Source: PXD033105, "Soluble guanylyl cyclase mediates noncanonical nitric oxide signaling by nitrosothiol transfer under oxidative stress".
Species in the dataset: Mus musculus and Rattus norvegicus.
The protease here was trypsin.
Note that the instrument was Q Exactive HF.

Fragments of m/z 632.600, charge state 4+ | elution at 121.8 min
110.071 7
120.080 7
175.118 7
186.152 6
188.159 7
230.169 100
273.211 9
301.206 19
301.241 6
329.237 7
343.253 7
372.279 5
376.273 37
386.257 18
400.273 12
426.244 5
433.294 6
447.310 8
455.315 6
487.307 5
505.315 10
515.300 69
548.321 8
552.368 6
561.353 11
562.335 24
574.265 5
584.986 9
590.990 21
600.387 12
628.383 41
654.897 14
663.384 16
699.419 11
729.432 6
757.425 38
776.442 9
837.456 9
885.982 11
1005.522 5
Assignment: [TMT6plex]-AVDLEPPK[TMT6plex]PSDQETGEK[TMT6plex]
Posterior probability: 0.99
Competing matches: n/a
PTMs: a TMT 6/10/11-plex tag on the N-terminus, a TMT 6/10/11-plex tag on K8 and a TMT 6/10/11-plex tag on K17 | Elemental formula: C102[13C]12H186N23[15N]3O37 | Theoretical neutral mass: 2526.3786 Da | Explained intensity: 76% | Cleavages seen: 11 of 16 | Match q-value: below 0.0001 | Observed mass: 2526.371 Da | Residues whose order the peaks leave open: P7-K8, P9-E13
Fragment annotation: 230.169 -> tag ion | 273.211 -> a1 | 301.206 -> b1 | 372.279 -> a2 | 376.273 -> y1 | 400.273 -> b2 | 455.315 -> PK[TMT6plex] internal | 487.307 -> a3 | 505.315 -> y2 | 515.300 -> b3 | 552.368 -> PPK[TMT6plex] internal | 562.335 -> y3 | 590.990 -> y12+++ | 600.387 -> a4 | 628.383 -> b4 | 654.897 -> b8++ | 663.384 -> y4 | 729.432 -> a5 | 757.425 -> b5 | 837.456 -> y11++ | 885.982 -> y12++